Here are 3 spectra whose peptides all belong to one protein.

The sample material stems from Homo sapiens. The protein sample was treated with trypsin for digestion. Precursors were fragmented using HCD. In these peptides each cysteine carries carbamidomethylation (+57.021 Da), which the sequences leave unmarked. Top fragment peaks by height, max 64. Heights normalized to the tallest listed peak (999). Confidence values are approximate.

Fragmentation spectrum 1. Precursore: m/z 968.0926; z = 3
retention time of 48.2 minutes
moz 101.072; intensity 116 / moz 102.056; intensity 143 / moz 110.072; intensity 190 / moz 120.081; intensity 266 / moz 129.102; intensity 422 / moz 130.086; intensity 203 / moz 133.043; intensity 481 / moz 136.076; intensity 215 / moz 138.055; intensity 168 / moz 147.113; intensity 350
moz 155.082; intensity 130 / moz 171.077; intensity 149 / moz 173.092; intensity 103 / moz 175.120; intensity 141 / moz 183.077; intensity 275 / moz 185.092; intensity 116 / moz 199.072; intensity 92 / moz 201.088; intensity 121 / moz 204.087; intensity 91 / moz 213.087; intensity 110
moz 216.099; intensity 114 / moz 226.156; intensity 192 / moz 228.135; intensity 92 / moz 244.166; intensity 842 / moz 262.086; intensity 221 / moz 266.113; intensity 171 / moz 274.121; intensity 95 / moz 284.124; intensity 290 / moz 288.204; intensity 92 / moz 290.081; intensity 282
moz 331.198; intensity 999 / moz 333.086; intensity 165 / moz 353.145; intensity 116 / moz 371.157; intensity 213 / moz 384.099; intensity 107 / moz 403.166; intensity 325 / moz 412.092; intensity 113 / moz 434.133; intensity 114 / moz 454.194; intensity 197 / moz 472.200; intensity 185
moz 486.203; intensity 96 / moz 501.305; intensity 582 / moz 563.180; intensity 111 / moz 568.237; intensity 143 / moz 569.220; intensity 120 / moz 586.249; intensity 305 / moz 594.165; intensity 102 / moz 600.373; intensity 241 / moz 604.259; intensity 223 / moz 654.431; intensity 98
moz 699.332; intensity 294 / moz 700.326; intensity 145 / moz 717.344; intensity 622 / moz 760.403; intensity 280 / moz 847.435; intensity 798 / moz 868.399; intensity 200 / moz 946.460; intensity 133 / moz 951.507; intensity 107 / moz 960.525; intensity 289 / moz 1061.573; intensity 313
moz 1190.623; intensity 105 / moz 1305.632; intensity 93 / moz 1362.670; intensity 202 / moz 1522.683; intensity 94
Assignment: [+42.0106]-ASTSTNICELCTCGDETLSCVGLSPK
Estimated confidence: 0.99
Assignments: y1 (147.113), y2 (244.166), y3 (331.198), y5 (501.305), y6 (600.373), y7 (760.403), y8 (847.435), y9 (960.525), y10 (1061.573), y11 (1190.623), y12 (1305.632), y13 (1362.670), y14 (1522.683), b2 (201.088), b6 (604.259), b7 (717.344), y1-H2O (129.102), y1-NH3 (130.086), y2-H2O (226.156), b2-H2O (183.077), b3-H2O (284.124), b4-H2O (371.157), b5-H2O (472.200), b6-H2O (586.249), b7-H2O (699.332), a2 (173.092), int. SP (185.092), int. TN (216.099), int. NI (228.135), int. CT (262.086), int. IC (274.121), int. CE (290.081), int. CGD (333.086), int. ICE (403.166), int. TCGD (434.133), imm. E (102.056), imm. C(cam) (133.043)

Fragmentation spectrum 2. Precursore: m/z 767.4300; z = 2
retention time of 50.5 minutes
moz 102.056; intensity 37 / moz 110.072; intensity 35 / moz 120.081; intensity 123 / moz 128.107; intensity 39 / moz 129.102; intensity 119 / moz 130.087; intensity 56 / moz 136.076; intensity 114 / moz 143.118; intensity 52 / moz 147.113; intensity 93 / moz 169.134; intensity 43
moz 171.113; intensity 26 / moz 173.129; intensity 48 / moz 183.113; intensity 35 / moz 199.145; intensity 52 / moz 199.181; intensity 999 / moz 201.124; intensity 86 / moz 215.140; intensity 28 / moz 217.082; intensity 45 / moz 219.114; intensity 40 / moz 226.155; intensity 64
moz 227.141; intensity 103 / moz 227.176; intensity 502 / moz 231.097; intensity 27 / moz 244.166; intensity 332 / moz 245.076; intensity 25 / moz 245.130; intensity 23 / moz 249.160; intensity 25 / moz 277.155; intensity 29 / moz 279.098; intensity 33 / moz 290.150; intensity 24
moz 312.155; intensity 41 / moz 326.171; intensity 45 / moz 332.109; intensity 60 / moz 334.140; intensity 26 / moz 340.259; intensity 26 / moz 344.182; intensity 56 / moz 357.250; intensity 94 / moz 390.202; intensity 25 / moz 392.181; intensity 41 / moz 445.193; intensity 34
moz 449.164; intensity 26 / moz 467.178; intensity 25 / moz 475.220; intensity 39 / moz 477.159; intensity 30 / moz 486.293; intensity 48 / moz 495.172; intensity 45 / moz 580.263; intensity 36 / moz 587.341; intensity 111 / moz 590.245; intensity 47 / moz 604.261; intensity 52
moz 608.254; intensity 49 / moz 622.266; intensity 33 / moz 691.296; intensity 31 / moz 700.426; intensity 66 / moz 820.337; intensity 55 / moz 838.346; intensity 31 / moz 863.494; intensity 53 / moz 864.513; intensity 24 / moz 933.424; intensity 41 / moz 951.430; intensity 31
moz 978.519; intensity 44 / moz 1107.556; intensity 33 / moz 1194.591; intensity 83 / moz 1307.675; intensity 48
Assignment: LILSEN[+0.9840]YLTELPK
Estimated confidence: 0.90
Assignments: y1 (147.113), y2 (244.166), y3 (357.250), y4 (486.293), y5 (587.341), y6 (700.426), y7 (863.494), y8 (978.519), y9 (1107.556), y10 (1194.591), y11 (1307.675), b2 (227.176), b3 (340.259), y1-H2O (129.102), y1-NH3 (130.087), y2-H2O (226.155), y2-NH3 (227.141), a2 (199.181), int. LS-CO (173.129), int. LS-H2O (183.113), int. LS (201.124), int. LT (215.140), int. SE (217.082), int. TE (231.097), int. EN[+0.9840] (245.076), int. YL-CO (249.160), int. YL (277.155), int. N[+0.9840]Y (279.098), int. LTE-H2O (326.171), int. SEN[+0.9840] (332.109), int. LTE (344.182), int. N[+0.9840]YL (392.181), int. LSEN[+0.9840] (445.193), int. SEN[+0.9840]Y (495.172), imm. E (102.056), imm. Y (136.076)

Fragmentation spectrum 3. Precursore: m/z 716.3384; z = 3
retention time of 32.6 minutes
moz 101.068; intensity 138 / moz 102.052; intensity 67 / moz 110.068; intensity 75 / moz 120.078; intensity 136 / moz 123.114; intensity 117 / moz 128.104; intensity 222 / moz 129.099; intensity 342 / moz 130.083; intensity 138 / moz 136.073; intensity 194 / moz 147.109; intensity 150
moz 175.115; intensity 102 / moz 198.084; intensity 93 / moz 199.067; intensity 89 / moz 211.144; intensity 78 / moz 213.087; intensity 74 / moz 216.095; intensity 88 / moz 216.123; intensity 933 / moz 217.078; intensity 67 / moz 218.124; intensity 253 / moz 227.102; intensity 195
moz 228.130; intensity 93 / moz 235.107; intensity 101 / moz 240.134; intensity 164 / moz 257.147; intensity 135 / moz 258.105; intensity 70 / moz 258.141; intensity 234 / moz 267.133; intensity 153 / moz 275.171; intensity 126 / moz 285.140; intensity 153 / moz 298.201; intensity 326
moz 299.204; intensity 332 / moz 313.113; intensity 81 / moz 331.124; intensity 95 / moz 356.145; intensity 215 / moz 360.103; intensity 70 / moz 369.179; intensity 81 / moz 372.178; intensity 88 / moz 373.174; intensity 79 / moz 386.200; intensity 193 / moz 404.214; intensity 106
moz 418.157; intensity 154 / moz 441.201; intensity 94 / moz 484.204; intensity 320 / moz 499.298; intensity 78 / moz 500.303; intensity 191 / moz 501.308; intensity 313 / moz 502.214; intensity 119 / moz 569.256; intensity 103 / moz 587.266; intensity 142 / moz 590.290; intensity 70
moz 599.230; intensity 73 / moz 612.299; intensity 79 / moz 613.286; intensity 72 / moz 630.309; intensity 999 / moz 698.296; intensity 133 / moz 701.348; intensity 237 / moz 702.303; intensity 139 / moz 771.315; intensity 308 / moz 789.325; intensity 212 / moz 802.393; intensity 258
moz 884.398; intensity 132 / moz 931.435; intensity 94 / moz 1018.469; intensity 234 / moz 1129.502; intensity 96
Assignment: [+42.0106]-LESSQDSLVQSETAPEEQK
Estimated confidence: 0.99
Assignments: y2 (275.171), y3 (404.214), y4++ (267.133), y5 (630.309), y6 (701.348), y7 (802.393), y8 (931.435), y9 (1018.469), b2 (285.140), b3 (372.178), b5 (587.266), b6 (702.303), b7 (789.325), y2-NH3 (258.141), y3-H2O (386.200), y5-H2O (612.299), y5-NH3 (613.286), y10-NH3 (1129.502), b4-H2O (441.201), b5-H2O (569.256), b7-H2O (771.315), b8-H2O (884.398), a2 (257.147), int. SQD-H2O (313.113), int. SQD (331.124), int. PEE (356.145), int. SSQD (418.157), int. PEEQ (484.204)

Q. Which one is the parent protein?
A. Leucine-rich repeat-containing protein 37B (LRRC37B, Q96QE4).

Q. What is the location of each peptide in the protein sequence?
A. LESSQDSLVQSETAPEEQK (495-513), ASTSTNICELCTCGDETLSCVGLSPK (514-539), LILSENYLTELPK (584-596).

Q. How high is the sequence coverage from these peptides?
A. 6% of the protein: 58 of 947 residues.